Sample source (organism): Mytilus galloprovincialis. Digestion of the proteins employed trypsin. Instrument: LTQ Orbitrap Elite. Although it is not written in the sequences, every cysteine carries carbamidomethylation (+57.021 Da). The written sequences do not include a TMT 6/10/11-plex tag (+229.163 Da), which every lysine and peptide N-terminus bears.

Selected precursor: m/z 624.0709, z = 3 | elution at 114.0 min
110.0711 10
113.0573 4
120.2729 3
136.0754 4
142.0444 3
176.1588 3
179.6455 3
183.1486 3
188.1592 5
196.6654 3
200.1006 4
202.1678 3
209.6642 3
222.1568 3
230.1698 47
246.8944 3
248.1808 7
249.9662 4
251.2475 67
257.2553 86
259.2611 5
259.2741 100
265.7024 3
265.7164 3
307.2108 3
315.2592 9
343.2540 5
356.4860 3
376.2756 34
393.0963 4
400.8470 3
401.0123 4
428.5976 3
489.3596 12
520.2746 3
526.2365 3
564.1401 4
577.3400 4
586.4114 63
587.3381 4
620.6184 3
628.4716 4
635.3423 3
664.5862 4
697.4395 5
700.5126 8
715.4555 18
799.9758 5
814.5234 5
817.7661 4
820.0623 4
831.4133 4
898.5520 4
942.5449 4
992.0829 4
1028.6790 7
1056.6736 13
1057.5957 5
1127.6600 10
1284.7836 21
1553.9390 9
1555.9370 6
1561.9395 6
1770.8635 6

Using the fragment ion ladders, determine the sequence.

The 3+ precursor ion, m/z 624.0709, has neutral mass 1869.191 Da.

The y series is read from the C-terminus and starts from water plus a proton (19.018):
y1 376.2756: +357.2578 = K(+229.16)
y2 489.3596: +113.0840 = L/I
y3 586.4114: +97.0518 = P
y4 715.4555: +129.0441 = E
y5 814.5234: +99.0679 = V
From the last y ion up to MH+: 1055.67 = an unassigned stretch

Reading from the N-terminal end, the b series starts at a proton (1.007):
b1 343.2540: +342.2467 = L/I with the terminal +229.16
b2 700.5126: +357.2586 = K(+229.16)
b ion 1056.6736: +356.1610 = an unassigned stretch
b ion 1284.7836: +228.1100 = maybe D + L/I, or E + V, or M + P; order not shown
Subtract the last b ion from the whole peptide (MH+, less water): 567.40 = an unassigned stretch

Together the steps give LK[gap 356.1610]VEPLK, with each open stretch written as its mass. Read L as L or I.

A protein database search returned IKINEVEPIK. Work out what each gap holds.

356.1610 Da is INE, whose residues add up to 356.170.
The whole peptide comes to 1869.191 Da, against 1869.191 measured.

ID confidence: confident, 99%
Ion assignments:
- tag ion, 230.17
- a1, 315.26
- b1, 343.25
- y1, 376.28
- y2, 489.36
- y8-NH3^2, 577.34
- y3, 586.41
- y4-H2O, 697.44
- b2, 700.51
- y4, 715.46
- y5, 814.52
- b5, 1056.67
- b7, 1284.78